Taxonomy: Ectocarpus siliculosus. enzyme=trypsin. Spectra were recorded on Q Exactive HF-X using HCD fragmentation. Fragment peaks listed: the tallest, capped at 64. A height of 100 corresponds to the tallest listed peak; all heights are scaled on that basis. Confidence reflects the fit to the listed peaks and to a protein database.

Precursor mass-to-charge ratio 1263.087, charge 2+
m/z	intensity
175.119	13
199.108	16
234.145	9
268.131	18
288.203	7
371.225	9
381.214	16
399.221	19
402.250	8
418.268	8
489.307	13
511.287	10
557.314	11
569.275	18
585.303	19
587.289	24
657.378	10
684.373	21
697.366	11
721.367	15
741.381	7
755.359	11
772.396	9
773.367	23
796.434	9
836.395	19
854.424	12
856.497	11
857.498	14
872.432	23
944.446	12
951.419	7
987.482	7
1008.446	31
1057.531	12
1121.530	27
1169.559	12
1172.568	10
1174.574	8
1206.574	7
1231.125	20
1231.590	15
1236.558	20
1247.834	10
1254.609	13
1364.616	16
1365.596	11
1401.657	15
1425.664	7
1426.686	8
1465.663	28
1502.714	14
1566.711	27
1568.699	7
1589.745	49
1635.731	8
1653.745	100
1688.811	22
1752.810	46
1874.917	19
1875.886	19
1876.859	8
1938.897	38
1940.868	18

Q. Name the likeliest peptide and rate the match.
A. GMPTSLWVSTTQDLGDDM[Oxidation]TANLR
Confidence: high
Alternatives: none close

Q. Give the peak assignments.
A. 175.119 [y1], 288.203 [y2], 402.250 [y3], 721.367 [y6], 836.395 [y7], 951.419 [y8], 1008.446 [y9], 1121.530 [y10], 1236.558 [y11], 1364.616 [y12], 1465.663 [y13], 1566.711 [y14], 1653.745 [y15], 1752.810 [y16], 1938.897 [y17], 587.289 [b6], 773.367 [b7], 872.432 [b8], 772.396 [y7-CH4SO], 944.446 [y9-CH4SO], 1057.531 [y10-CH4SO], 1401.657 [y13-CH4SO], 1502.714 [y14-CH4SO], 1589.745 [y15-CH4SO], 1635.731 [y15-H2O], 1688.811 [y16-CH4SO], 569.275 [b6-H2O], 755.359 [b7-H2O], 854.424 [b8-H2O], 199.108 [internal PT], 585.303 [internal PTSLW], 684.373 [internal PTSLWV]

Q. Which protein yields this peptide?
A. Adhesin domain-containing protein (Esi_0024_0144, D8LJ91), residues 99 to 121.